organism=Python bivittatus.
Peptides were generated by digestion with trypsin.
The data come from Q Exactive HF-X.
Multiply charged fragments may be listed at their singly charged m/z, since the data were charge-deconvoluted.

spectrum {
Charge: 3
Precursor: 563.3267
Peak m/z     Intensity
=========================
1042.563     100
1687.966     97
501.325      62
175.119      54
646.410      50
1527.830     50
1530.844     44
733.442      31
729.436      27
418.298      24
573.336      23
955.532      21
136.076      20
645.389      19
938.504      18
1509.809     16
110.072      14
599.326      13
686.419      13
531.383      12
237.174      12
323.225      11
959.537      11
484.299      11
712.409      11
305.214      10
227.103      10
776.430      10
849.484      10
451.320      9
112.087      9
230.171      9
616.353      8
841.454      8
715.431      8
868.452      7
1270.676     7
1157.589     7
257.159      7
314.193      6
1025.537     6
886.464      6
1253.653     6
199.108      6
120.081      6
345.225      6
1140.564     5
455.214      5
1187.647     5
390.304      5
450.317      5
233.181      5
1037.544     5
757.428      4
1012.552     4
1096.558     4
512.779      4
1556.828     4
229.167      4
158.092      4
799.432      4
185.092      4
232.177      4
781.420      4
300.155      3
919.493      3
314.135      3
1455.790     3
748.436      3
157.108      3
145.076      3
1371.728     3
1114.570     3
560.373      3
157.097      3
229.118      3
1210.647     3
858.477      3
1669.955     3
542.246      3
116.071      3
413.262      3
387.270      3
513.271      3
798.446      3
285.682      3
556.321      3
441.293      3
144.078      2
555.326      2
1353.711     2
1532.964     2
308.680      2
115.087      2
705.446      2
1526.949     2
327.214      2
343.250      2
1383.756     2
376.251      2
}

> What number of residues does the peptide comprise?
A total of 12 residues.

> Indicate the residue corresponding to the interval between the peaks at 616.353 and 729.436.
Here the gap is 113.083, a match for leucine or isoleucine (L/I) with its residue mass of 113.084.

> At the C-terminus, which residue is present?
Arginine [R].

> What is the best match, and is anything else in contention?
#1 [+304.2071]-LLDSPELDAVRR - 0.99

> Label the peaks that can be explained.
- 1042.563: y9
- 1687.966: precursor
- 501.325: y4
- 175.119: y1
- 646.410: b3
- 733.442: b4
- 729.436: y6
- 418.298: b1
- 955.532: y8
- 938.504: y8-NH3
- 599.326: y5-NH3
- 531.383: b2
- 959.537: b6
- 484.299: y4-NH3
- 712.409: y6-NH3
- 305.214: intact tag
- 227.103: internal-PE
- 112.087: R-NH3 immonium
- 616.353: y5
- 841.454: y7-NH3
- 715.431: b4-H2O
- 1270.676: y11
- 1157.589: y10
- 314.193: y2-NH3
- 1025.537: y9-NH3
- 1253.653: y11-NH3
- 199.108: internal-PE-CO
- 1140.564: y10-NH3
- 455.214: internal-PELD
- 1187.647: b8
- 390.304: a1
- 757.428: b11^2+
- 512.779: y9-H2O^2+
- 158.092: y1-NH3
- 185.092: internal-SP
- 300.155: internal-LDA
- 314.135: internal-SPE
- 157.108: y1-H2O
- 157.097: internal-SP-CO
- 229.118: internal-LD
- 858.477: y7
- 413.262: y3-NH3
- 513.271: y9-NH3^2+
- 308.680: y5^2+
- 705.446: a4
- 327.214: internal-AVR

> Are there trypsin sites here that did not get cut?
The count is 1, after R11.

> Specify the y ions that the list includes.
y1, y4, y5, y6, y7, y8, y9, y10 and y11.